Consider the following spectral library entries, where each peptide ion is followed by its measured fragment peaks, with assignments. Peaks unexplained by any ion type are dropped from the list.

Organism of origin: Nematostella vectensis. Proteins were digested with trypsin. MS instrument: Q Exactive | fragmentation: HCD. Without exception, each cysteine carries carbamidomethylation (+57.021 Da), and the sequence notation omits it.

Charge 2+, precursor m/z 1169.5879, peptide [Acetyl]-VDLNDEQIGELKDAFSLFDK
257.114 154 b2
262.140 324 y2
370.200 159 b3
409.209 367 y3
458.192 270 int. DLND
522.292 214 y4
609.325 287 y5
870.442 173 y15^2+
1070.546 232 y9
1183.646 184 y10
1369.703 999 y12
1482.789 254 y13
Confidence in the match: firm